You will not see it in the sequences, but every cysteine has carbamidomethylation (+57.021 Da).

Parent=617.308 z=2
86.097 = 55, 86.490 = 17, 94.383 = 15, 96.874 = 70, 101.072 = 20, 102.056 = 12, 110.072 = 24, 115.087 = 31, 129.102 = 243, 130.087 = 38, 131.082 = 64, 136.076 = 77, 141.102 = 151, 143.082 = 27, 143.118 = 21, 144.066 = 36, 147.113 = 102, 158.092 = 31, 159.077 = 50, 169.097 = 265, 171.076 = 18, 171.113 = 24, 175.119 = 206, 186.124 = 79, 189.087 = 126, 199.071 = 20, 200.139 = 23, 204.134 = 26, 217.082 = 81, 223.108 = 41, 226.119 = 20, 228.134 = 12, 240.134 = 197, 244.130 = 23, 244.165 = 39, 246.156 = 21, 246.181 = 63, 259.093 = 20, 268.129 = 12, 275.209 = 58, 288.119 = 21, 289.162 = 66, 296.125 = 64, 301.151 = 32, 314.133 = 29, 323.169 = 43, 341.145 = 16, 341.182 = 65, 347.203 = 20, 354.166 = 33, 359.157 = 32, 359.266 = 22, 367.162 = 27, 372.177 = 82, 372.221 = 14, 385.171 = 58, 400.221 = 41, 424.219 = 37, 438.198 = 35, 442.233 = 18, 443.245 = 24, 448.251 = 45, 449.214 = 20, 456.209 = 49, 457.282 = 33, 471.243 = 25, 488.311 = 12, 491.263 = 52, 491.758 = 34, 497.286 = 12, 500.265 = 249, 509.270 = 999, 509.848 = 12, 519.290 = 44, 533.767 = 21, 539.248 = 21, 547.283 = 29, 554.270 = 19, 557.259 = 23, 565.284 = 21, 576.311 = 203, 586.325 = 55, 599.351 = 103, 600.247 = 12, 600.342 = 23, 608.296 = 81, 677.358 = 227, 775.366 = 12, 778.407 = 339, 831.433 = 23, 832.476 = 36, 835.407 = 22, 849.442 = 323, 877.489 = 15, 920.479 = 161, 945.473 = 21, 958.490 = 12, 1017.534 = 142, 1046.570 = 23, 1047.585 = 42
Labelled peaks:
175.12,y1 +R
246.16,y2 +A
347.20,y3 +T
448.25,y4 +T
519.29,y5 +A
576.31,y6 +G
677.36,y7 +T
778.41,y8 +T
849.44,y9 +A
920.48,y10 +A
1017.53,y11 +P
509.27,y11 2+
217.08,b2 +DT
314.13,b3 +P
385.17,b4 +A
456.21,b5 +A
557.26,b6 +T
158.09,y1-NH3
831.43,y9-H2O
500.27,y11-H2O 2+
199.07,b2-H2O
296.13,b3-H2O
367.16,b4-H2O
438.20,b5-H2O
539.25,b6-H2O
189.09,a2
608.30,prec-H2O 2+
115.09,internal AA-CO
131.08,internal TG-CO
141.10,internal PA-CO
143.08,internal AA
159.08,internal TG
169.10,internal PA
226.12,internal AAT-H2O
240.13,internal PAA
244.13,internal AAT
341.18,internal TPAA
442.23,internal PAATT
Peptide call: DTPAATTGATTAR
Match probability: 99%
Modified residues: none | Formula: C49H84N16O21 | Calculated monoisotopic mass: 1232.5997 Da | Bonds covered: 11 of 12 | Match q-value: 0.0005

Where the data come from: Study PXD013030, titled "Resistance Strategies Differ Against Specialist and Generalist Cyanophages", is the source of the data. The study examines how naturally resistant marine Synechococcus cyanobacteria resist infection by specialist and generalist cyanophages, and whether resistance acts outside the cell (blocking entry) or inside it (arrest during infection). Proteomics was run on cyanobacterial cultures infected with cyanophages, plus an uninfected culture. Experimental condition: organism: Synechococcus; treatment: cyanophage infection. Proteolysis: trypsin. Run on Q Exactive, fragmented with HCD.